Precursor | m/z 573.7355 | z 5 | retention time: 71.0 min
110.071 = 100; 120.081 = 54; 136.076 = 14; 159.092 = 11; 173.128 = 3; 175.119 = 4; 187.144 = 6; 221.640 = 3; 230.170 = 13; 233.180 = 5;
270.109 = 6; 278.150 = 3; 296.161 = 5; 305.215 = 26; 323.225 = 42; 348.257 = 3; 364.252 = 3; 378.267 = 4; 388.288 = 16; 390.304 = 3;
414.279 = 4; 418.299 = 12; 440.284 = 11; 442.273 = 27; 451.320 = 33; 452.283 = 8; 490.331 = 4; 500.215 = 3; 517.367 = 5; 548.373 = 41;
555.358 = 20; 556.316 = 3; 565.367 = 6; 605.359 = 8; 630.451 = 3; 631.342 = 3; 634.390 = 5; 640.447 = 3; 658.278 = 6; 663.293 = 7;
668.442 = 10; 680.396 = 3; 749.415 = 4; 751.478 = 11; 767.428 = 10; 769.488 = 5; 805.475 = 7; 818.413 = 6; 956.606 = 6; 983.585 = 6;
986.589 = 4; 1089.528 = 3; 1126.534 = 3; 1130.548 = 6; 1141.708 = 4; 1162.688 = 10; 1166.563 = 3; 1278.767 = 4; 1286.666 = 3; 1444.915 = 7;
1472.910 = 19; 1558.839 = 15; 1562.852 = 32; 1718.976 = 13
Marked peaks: 110.071 imm(H), 120.081 imm(F), 548.373 y_2, 451.320 y_1, 442.273 b_1, 305.215 whole tag, 555.358 b_2, 1472.910 b_8, 751.478 b_4-H2O, 159.092 imm(W), 668.442 b_3, 605.359 int DGK(+304.21), 1444.915 a_8, 983.585 b_6, 769.488 b_4, 296.161 int PPT, 414.279 a_1, 490.331 int GK(+304.21), 221.640 b_1++, 278.150 int PPT-H2O, 640.447 a_3
Match: (+304.21)-HIITVDGK(+304.21)PPTWSEFPK(+304.21)
Assignment confidence: 0.99
PTMs: a TMTpro tag on the N-terminus, a TMTpro tag on K8 and a TMTpro tag on K17
Precursor error: -0.2 ppm
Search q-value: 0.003

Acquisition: The sample was obtained from Rattus norvegicus. The sample: material: hippocampus; time: young adult (8 weeks old at start); tmt mix: ethanol gavage and water gavage rats; fraction: 12. Protease: trypsin. For these measurements the instrument was Q Exactive HF.